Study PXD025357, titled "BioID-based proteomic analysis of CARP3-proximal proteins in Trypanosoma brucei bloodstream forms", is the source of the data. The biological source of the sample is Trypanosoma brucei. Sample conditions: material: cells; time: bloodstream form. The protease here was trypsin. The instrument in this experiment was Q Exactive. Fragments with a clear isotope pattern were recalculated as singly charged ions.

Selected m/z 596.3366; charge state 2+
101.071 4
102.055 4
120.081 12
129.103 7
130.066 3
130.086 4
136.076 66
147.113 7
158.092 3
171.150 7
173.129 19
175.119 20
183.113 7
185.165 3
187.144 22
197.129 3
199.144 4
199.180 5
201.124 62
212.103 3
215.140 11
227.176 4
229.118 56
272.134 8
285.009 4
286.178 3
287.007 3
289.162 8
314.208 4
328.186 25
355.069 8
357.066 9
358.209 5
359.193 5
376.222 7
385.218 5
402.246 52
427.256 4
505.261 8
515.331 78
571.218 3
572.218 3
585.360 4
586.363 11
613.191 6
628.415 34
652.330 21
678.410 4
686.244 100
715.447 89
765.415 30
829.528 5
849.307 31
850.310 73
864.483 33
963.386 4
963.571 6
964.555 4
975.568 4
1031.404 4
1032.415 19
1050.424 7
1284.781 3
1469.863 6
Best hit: DLVVLFEQTK
Confidence: 99%
Formula: C55H90N12O17 | Theoretical neutral mass: 1190.6547 Da | Precursor mass error: +3.3 ppm | Matched intensity: 27% | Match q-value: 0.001
Peak assignments:
201.124 → a2
229.118 → b2
864.483 → y7
765.415 → y6
328.186 → b3
652.330 → y5
120.081 → Imm-F
505.261 → y4
376.222 → y3
129.103 → y1-H2O
147.113 → y1
358.209 → y3-H2O
359.193 → y3-NH3
102.055 → Imm-E
101.071 → Imm-Q
130.086 → y1-NH3
427.256 → b4